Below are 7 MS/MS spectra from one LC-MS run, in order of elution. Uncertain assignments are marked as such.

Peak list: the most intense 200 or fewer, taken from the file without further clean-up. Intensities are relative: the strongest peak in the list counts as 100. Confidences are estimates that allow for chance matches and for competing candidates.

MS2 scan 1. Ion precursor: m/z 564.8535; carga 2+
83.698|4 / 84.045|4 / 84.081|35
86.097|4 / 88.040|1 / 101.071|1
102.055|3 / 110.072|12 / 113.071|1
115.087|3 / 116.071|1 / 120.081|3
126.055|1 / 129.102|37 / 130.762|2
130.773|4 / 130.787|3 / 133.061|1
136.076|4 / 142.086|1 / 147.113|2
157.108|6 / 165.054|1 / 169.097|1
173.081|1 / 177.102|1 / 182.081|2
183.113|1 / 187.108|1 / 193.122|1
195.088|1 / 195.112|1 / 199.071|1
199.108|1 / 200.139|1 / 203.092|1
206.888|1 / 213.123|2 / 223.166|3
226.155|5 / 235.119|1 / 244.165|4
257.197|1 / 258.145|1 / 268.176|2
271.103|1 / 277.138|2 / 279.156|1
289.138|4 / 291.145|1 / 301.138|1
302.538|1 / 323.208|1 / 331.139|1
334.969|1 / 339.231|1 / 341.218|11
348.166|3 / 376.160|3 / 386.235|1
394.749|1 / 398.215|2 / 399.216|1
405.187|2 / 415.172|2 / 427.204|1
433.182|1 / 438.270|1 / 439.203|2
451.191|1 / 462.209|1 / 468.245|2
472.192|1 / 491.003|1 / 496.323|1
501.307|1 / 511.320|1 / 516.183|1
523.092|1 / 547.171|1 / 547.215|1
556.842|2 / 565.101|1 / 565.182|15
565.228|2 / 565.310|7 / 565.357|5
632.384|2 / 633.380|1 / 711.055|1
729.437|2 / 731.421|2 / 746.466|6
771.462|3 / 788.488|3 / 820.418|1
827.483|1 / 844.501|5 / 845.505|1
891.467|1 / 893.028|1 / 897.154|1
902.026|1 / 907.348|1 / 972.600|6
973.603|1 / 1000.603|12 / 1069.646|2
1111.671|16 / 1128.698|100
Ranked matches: {"RKLAYRPPK": "90%"}
Mods: none
From protein: Cytochrome c1, heme protein, mitochondrial (CYC1, P08574)
Peak labels: 147.113 is y1 +K, 244.165 is y2 +P, 341.218 is y3 +P, 731.421 is y6 +AYR, 844.501 is y7 +L, 972.600 is y8 +K, 632.384 is b5, 788.488 is b6 +R, 394.749 is b6^2, 129.102 is y1-H2O, 226.155 is y2-H2O, 323.208 is y3-H2O, 827.483 is y7-NH3, 268.176 is b2-NH3, 771.462 is b6-NH3, 386.235 is b6-NH3^2, 1128.698 is prec, 84.081 is immonium K-NH3, 86.097 is immonium L/I, 136.076 is immonium Y, 845.505 is y7 M+1, 973.603 is y8 M+1

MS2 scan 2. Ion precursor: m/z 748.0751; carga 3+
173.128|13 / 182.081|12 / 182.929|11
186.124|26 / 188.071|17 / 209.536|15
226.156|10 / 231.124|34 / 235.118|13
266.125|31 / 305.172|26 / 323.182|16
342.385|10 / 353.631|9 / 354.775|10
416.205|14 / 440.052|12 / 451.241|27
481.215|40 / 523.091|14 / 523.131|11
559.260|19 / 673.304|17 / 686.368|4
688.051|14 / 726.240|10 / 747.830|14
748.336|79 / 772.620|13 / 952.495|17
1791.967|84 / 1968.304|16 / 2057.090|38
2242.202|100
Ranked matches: {"GKHQPHKVTQYKKGKDSLY": "60%"}
Peak labels: 182.081 is y1 +Y, 1791.967 is y15, 2057.090 is y17 +HQ, 686.368 is y17^3, 186.124 is b2 +GK, 323.182 is b3 +H, 451.241 is b4 +Q, 305.172 is b3-H2O, 2242.202 is prec

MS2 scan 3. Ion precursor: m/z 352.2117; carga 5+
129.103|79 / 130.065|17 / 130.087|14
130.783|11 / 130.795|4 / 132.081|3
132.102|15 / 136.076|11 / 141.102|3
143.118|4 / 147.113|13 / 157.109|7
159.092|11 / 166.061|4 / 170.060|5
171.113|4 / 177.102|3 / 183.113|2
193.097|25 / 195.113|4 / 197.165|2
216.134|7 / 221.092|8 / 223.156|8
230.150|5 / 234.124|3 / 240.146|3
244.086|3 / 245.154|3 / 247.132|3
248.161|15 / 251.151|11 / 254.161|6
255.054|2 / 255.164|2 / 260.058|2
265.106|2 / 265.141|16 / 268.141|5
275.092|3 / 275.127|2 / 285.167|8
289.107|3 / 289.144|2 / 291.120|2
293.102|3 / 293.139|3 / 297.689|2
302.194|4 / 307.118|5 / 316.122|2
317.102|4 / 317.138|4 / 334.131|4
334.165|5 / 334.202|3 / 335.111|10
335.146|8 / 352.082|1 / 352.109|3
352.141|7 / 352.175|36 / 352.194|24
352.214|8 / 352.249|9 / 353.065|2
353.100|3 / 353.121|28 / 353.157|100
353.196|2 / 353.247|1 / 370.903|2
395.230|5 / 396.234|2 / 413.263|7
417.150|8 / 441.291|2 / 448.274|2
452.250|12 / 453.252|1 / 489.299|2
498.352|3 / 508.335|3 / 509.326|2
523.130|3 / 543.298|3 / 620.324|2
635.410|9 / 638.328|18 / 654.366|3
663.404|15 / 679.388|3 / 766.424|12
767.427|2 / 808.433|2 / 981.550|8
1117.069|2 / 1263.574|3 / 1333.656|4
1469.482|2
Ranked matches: {"RQKIHISKKWGFTK": "99%"}
Mods: none
Peak labels: 147.113 is y1 +K, 248.161 is y2 +T, 395.230 is y3 +F, 452.250 is y4 +G, 638.328 is y5 +W, 766.424 is y6 +K, 981.550 is y8 +SK, 285.167 is b2 +RQ, 413.263 is b3 +K, 663.404 is b5 +IH, 129.103 is y1-H2O, 130.087 is y1-NH3, 230.150 is y2-H2O, 620.324 is y5-H2O, 268.141 is b2-NH3, 508.335 is b4-H2O, 635.410 is a5, 352.214 is prec^5, 159.092 is immonium W, 396.234 is y3 M+1, 453.252 is y4 M+1, 767.427 is y6 M+1

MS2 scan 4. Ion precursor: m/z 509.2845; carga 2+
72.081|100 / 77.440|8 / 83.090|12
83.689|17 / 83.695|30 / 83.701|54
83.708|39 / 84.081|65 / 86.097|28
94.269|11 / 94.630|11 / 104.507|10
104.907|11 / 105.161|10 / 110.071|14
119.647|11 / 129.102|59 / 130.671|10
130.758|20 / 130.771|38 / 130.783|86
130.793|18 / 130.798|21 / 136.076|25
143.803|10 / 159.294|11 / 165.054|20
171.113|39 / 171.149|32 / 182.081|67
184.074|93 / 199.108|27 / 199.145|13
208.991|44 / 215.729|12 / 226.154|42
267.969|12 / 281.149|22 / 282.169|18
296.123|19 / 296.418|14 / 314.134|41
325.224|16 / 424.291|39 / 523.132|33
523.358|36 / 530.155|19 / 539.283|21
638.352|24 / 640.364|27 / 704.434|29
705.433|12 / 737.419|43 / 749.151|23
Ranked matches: {"PTDPKVVVY": "99%"}
Mods: none
From protein: Beta/gamma crystallin domain-containing protein 1 (CRYBG1, Q9Y4K1)
Peak labels: 182.081 is y1 +Y, 281.149 is y2 +V, 704.434 is y6, 199.108 is b2 +PT, 314.134 is b3 +D, 539.283 is b5 +PK, 638.352 is b6 +V, 737.419 is b7 +V, 296.123 is b3-H2O, 171.113 is a2, 325.224 is int PKV, 424.291 is int PKVV, 523.358 is int PKVVV, 72.081 is immonium V, 84.081 is immonium K-NH3, 136.076 is immonium Y, 705.433 is y6 M+1

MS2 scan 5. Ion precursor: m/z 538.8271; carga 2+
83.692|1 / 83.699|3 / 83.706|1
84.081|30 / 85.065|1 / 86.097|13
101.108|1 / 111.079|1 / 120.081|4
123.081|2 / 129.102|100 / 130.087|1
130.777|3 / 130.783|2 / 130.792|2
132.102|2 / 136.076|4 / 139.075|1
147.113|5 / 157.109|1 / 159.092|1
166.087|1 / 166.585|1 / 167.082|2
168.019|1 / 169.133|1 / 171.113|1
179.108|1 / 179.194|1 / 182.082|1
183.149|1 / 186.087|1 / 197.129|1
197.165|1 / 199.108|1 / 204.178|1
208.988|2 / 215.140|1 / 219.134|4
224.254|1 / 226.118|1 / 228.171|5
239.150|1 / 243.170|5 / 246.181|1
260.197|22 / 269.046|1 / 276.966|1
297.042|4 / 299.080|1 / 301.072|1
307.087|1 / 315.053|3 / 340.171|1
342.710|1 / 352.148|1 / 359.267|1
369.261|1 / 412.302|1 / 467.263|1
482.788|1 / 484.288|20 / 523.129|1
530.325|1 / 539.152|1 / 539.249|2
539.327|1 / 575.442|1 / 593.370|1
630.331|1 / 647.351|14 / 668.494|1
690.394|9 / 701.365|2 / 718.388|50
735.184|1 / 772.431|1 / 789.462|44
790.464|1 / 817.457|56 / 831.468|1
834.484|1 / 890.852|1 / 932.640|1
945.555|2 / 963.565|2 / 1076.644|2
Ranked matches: {"RVIDYAVKI": "99%"}
Mods: none
From protein: Electron transfer flavoprotein subunit beta (ETFB, P38117)
Peak labels: 132.102 is y1 +I, 260.197 is y2 +K, 359.267 is y3 +V, 593.370 is y5 +YA, 369.261 is b3 +RVI, 484.288 is b4 +D, 647.351 is b5 +Y, 718.388 is b6 +A, 817.457 is b7 +V, 945.555 is b8 +K, 243.170 is y2-NH3, 239.150 is b2-NH3, 467.263 is b4-NH3, 630.331 is b5-NH3, 701.365 is b6-NH3, 690.394 is a6, 789.462 is a7, 1076.644 is prec, 171.113 is int AV, 228.171 is int VK, 84.081 is immonium K-NH3, 86.097 is immonium L/I, 101.108 is immonium K, 136.076 is immonium Y, 790.464 is a7 M+1

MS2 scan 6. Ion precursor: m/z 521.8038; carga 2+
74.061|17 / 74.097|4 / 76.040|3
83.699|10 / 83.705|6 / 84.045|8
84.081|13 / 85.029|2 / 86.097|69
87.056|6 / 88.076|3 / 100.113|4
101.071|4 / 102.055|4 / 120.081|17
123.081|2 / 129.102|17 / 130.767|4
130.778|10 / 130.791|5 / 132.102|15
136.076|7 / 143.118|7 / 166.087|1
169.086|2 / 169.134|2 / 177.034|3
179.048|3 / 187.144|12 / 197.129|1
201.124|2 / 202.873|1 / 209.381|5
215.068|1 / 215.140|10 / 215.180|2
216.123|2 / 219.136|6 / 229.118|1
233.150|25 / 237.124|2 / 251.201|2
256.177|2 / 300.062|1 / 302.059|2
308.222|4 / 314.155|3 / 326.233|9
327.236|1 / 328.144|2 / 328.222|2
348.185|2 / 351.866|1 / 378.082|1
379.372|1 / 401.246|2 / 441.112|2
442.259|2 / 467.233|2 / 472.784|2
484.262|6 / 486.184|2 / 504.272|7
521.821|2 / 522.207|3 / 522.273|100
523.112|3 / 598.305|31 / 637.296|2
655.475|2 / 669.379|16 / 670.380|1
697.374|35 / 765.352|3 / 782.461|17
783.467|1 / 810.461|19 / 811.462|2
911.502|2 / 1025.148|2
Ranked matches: {"RVNNNVLTI": "99%"}
Mods: none
From protein: TATA-binding protein-associated factor 172 (BTAF1, O14981)
Peak labels: 132.102 is y1 +I, 233.150 is y2 +T, 256.177 is b2 +RV, 484.262 is b4 +NN, 598.305 is b5 +N, 697.374 is b6 +V, 810.461 is b7 +L, 911.502 is b8 +T, 215.140 is y2-H2O, 328.222 is y3-H2O, 467.233 is b4-NH3, 669.379 is a6, 782.461 is a7, 74.061 is immonium T, 86.097 is immonium L/I, 87.056 is immonium N, 670.380 is a6 M+1, 783.467 is a7 M+1, 811.462 is b7 M+1

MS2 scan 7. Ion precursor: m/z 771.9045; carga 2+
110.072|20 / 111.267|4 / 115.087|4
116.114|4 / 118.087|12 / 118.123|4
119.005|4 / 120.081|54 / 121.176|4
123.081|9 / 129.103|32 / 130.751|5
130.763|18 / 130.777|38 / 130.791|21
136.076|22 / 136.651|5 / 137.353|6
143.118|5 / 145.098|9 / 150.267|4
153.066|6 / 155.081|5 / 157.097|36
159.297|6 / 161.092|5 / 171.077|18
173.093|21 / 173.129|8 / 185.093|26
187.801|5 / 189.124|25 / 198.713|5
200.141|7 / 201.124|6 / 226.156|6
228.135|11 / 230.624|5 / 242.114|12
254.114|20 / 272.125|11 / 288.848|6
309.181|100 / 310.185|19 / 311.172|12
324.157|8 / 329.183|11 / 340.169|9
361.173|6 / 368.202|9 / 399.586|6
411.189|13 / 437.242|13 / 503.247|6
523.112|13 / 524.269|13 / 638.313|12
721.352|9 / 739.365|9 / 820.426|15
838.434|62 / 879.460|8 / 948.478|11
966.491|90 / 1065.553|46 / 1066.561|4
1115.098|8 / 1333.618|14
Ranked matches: {"SPPEINTVQVTSTAV": "99%"}
Mods: none
From protein: Kappa-casein (CSN3, P02668)
Peak labels: 118.087 is y1 +V, 189.124 is y2 +A, 185.093 is b2 +SP, 411.189 is b4 +PE, 524.269 is b5 +I, 638.313 is b6 +N, 739.365 is b7 +T, 838.434 is b8 +V, 966.491 is b9 +Q, 1065.553 is b10 +V, 721.352 is b7-H2O, 820.426 is b8-H2O, 948.478 is b9-H2O, 157.097 is a2, 311.172 is int INT-H2O, 324.157 is int PPE, 329.183 is int INT, 361.173 is int TSTA, 437.242 is int PPEI, 1066.561 is b10 M+1

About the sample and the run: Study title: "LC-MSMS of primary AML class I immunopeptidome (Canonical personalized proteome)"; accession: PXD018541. Derived from Homo sapiens. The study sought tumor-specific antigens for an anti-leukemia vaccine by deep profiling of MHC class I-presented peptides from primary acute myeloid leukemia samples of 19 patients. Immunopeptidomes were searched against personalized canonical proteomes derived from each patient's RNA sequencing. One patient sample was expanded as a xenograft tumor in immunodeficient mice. Conditions of this sample: material: leukemic blasts; clinical group: acute myeloid leukemia; extract: MHC class I peptides. These peptides were analyzed without prior protease digestion. Instrument = Q Exactive HF.